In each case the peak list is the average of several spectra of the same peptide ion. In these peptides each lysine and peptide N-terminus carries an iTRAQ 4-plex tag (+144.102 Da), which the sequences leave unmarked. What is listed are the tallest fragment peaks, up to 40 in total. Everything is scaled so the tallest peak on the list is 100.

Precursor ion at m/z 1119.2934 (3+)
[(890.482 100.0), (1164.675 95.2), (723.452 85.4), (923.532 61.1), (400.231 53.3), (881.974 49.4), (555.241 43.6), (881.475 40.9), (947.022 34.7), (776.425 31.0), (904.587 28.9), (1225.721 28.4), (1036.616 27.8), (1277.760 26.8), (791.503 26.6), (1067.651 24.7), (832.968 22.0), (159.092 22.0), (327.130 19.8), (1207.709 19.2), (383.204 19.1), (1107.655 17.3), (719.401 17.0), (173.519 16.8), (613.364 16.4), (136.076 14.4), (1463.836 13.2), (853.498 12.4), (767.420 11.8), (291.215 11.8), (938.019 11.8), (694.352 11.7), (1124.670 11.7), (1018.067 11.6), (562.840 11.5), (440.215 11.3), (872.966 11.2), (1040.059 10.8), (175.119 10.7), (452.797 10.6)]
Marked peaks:
175.119	y1
400.231	y4
723.452	y7
923.532	y9
1036.616	y10
1107.655	y11
1164.675	y12
1277.760	y13
1463.836	y14
791.503	b4
904.587	b5
452.797	b5^2+
1067.651	b6
1124.670	b7
562.840	b7^2+
1225.721	b8
613.364	b8^2+
719.401	b10^2+
776.425	b11^2+
832.968	b12^2+
890.482	b13^2+
947.022	b14^2+
1040.059	b15^2+
383.204	y4-17
1207.709	b8-18
767.420	b11-18^2+
881.475	b13-18^2+
881.974	b13-17^2+
938.019	b14-18^2+
327.130	int(PDN)
440.215	int(PDNI)
555.241	int(PDNID)
136.076	Y immonium
159.092	W immonium
Rank 1: KFLNLYGTPDNIDIWIGAIAEPLLPGAR
Probability correct: 0.99
Alternatives: nothing close
PTMs: only the fixed ones
Chemical formula: C152[13C]6H247N37[15N]2O41
Intensity explained: 93%
Bonds covered: 18 of 27
Order not shown by the fragments: K1-N4, P9-D10, A20-E21, P22-L24, P25-A27

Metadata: The analysed material came from Plasmodium falciparum. Note that fragmentation was by HCD.